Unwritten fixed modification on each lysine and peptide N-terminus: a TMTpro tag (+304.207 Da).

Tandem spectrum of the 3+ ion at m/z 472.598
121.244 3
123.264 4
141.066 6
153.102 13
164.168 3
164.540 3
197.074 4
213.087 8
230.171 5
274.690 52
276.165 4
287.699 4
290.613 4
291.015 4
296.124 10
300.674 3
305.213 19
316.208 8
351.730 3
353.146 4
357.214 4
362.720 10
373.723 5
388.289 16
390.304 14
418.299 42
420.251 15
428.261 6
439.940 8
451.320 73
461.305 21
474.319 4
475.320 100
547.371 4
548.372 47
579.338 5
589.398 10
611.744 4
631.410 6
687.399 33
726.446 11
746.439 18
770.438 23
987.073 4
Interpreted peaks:
  213.087 internal-PD
  274.690 y2^2
  305.213 intact tag
  316.208 y3-H3PO4^2
  373.723 y4-H3PO4^2
  390.304 a1
  418.299 b1
  439.940 precursor-H3PO4^3
  451.320 y1
  475.320 b2
  548.372 y2
  631.410 y3-H3PO4
  687.399 b4
  746.439 y4-H3PO4
  770.438 b5-H3PO4
Candidate sequences:
  LGPDT[Phospho]PK [0.99]
Species: Homo sapiens | Order not shown by the fragments: P3-D4

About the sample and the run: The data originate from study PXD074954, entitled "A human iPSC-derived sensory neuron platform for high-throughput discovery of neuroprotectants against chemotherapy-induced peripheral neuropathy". This one is from Homo sapiens. Recorded for this sample: run type: fraction series; extract: Fe-NTA phosphopeptide enrichment; fraction: 1. Proteins were digested with trypsin. Instrument used: Orbitrap Ascend. Fragmentation used: HCD.